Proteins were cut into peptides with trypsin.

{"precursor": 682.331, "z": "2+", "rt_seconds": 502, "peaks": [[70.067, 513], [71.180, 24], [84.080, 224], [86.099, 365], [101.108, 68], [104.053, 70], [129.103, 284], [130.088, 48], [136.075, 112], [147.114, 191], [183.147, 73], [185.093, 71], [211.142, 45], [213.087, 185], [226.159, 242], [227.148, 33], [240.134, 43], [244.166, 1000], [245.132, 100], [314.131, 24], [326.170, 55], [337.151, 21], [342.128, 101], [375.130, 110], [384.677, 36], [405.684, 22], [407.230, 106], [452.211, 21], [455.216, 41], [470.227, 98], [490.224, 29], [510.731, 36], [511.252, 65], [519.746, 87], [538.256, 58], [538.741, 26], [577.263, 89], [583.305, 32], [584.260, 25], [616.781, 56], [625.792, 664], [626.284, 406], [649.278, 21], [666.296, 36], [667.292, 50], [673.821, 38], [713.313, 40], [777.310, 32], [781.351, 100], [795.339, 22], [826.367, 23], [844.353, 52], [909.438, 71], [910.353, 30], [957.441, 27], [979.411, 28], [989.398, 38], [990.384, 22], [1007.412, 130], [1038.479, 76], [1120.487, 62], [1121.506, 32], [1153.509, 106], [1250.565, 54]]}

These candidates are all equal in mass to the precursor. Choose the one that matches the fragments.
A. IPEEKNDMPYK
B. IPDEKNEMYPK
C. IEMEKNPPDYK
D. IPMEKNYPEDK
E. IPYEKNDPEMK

B; IPDEKNEMYPK.

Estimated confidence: 99%
Assigned peaks: 244.166: y2 | 625.792: y10(2+) | 70.067: imm(P) | 626.284: y10(2+)+i | 86.099: imm(L/I) | 129.103: y1-H2O | 84.080: imm(K-NH3) | 147.114: y1 | 213.087: internal PD | 136.075: imm(Y) | 375.130: internal NEM | 1153.509: y9 | 407.230: y3 | 342.128: internal PDE | 781.351: y6 | 470.227: b8-H2O(2+) | 577.263: y9(2+) | 519.746: y8(2+) | 1038.479: y8 | 183.147: a2 | 185.093: internal PD-CO | 909.438: y7 | 104.053: imm(M) | 101.108: imm(K) | 511.252: y8-NH3(2+) | 1120.487: b9 | 538.256: y4 | 616.781: y10-H2O(2+) | 326.170: b3 | 1250.565: y10 | 667.292: y5 | 130.088: y1-NH3 | 211.142: b2 | 455.216: b4 | 713.313: internal PDEKNE | 673.821: precursor-NH3(2+) | 510.731: y8-H2O(2+) | 1121.506: b9+i | 583.305: b5 | 957.441: b8 | 584.260: internal PDEKN | 826.367: b7 | 649.278: y5-H2O